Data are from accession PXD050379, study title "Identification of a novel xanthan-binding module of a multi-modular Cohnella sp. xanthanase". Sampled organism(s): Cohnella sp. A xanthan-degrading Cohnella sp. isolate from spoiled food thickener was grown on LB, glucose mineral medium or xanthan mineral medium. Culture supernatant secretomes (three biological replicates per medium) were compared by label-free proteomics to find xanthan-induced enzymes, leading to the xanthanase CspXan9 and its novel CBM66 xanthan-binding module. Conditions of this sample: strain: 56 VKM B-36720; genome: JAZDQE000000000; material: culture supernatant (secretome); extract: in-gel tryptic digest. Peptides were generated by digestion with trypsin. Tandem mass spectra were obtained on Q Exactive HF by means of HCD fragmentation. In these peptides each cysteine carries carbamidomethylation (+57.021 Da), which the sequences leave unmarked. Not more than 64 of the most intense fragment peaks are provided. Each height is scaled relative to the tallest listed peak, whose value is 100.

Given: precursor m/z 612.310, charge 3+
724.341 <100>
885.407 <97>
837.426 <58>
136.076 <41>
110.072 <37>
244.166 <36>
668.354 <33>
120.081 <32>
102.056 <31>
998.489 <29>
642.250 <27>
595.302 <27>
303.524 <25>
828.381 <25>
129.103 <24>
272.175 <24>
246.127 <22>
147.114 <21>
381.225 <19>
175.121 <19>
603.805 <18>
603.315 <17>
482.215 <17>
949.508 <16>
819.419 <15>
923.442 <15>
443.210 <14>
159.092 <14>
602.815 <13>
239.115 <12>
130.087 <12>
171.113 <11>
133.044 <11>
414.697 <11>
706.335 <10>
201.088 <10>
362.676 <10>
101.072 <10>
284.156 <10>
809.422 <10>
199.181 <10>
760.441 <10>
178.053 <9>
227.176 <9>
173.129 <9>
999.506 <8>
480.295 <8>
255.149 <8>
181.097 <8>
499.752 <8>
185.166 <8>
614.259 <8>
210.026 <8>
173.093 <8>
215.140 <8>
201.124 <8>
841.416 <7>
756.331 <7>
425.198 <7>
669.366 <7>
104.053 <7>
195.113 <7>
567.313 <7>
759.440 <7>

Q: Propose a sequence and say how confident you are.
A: HTGWIEILGCGMVHPK
Conf.: almost certain, 99%
Alternatives: n/a

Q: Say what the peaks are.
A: imm(E) 102.06, imm(M) 104.05, imm(H) 110.07, y1-H2O 129.10, y1-NH3 130.09, imm(C(cam)) 133.04, y1 147.11, imm(W) 159.09, int(LG) 171.11, int(IL-CO) 199.18, int(IL) 227.18, b2 239.12, y2 244.17, b6++ 362.68, y3 381.23, y7++ 414.70, int(GMVH) 425.20, y8++ 443.21, y4 480.30, b4 482.22, y9++ 499.75, b5 595.30, y6 668.35, b6-H2O 706.34, b6 724.34, b7-H2O 819.42, y7 828.38, b7 837.43, y8 885.41, y9 998.49